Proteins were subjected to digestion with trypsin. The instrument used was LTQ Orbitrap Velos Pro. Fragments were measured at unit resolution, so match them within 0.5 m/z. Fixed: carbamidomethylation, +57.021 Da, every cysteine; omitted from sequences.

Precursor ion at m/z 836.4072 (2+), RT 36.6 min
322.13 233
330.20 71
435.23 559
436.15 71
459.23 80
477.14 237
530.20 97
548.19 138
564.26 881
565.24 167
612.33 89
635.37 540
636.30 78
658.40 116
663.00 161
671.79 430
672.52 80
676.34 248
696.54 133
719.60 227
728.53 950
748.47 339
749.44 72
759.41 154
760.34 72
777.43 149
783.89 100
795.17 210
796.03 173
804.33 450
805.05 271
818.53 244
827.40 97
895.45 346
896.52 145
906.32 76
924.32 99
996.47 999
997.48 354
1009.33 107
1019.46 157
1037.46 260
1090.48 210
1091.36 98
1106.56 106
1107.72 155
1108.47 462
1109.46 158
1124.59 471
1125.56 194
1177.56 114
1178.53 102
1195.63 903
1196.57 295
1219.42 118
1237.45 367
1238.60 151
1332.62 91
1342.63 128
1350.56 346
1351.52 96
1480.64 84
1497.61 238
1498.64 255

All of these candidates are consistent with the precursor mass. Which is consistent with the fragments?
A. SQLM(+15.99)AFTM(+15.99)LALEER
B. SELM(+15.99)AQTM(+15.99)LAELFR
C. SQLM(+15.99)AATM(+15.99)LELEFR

Pick B, SELM(+15.99)AQTM(+15.99)LAELFR. Series b and y, matched ions: 6 for A, 23 for B and 11 for C.

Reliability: 99%
Matched peaks: y8 = 996.47, y12++ = 728.53, y10 = 1195.63, y4 = 564.26, y3 = 435.23, y5 = 635.37, y9 = 1124.59, b10 = 1108.47, y11++ = 671.79, b11 = 1237.45, y8 isotope = 997.48, b12 = 1350.56, y7 = 895.45, y6 = 748.47, y10 isotope = 1196.57, b9 = 1037.46, b13 isotope = 1498.64, b6 = 676.34, b13 = 1497.61, b4 = 477.14, y2 = 322.13, b10-H2O = 1090.48, y9 isotope = 1125.56, y4 isotope = 565.24, b10 isotope = 1109.46, b9-H2O = 1019.46, b11 isotope = 1238.60, b7 = 777.43, y7 isotope = 896.52, b5 = 548.19, y11 = 1342.63, b11-H2O = 1219.42, b6-H2O = 658.40, y10-H2O = 1177.56, y9-H2O = 1106.56, b8 = 924.32, b10-H2O isotope = 1091.36, b5-H2O = 530.20, parent-H2O++ = 827.40, b12 isotope = 1351.52, b12-H2O = 1332.62, b13-NH3 = 1480.64, b4-H2O = 459.23, y5 isotope = 636.30, b8-H2O = 906.32, y6 isotope = 749.44, b3 = 330.20, y3 isotope = 436.15